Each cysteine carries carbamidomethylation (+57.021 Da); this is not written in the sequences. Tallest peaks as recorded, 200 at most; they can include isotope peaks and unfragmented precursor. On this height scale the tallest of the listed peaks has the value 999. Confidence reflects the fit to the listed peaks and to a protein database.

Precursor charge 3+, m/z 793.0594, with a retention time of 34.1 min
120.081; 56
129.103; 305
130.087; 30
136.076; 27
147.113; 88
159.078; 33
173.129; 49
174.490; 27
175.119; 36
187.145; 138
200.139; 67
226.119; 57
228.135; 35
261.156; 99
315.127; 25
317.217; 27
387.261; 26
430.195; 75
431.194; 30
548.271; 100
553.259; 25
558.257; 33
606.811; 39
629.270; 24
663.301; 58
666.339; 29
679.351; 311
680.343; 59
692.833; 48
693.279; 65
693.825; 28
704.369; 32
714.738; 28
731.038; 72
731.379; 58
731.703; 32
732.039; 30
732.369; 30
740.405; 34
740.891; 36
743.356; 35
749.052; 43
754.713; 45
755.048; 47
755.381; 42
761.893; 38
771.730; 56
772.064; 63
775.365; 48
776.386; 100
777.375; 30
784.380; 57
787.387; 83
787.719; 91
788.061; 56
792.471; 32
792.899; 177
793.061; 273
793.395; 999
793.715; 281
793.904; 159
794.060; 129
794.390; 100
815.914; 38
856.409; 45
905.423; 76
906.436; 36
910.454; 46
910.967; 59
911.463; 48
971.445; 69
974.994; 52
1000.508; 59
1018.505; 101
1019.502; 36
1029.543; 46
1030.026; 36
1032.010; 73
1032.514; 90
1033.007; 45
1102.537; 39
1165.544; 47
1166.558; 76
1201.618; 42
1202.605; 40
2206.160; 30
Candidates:
* DAKDQANIDKIM[+15.9949]IELDGTENK	very strong
Elemental formula: C98H165N27O39S; Calculated monoisotopic mass: 2376.1479 Da; Precursor error: +3.6 ppm; Explained intensity: 39%; Bonds covered: 15 of 20; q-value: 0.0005; Measured neutral mass: 2376.156 Da
Fragment assignments:
ion	m/z
y1-H2O	129.103
y1-NH3	130.087
y1	147.113
a2	159.078
y2	261.156
b4	430.195
b4 isotope	431.194
y5	548.271
b5	558.257
b11++	606.811
y6	663.301
b12++	680.343
y19+++	731.038
y19+++ isotope	731.379
y20+++	754.713
y20+++ isotope	755.048
y20+++ 2nd isotope	755.381
precursor-CH4SO+++	771.730
precursor-CH4SO+++ isotope	772.064
y7	776.386
precursor-NH3+++	787.387
precursor-NH3+++ isotope	787.719
precursor+++	793.061
b8	856.409
y8	905.423
y16++	910.454
b9	971.445
y9-H2O	1000.508
y9	1018.505
y9 isotope	1019.502
y18++	1032.010
y18++ isotope	1032.514
y18++ 2nd isotope	1033.007
y10	1165.544

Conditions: The peptides result from digestion with trypsin. The spectra come from LTQ Orbitrap Elite, and fragmentation was by HCD.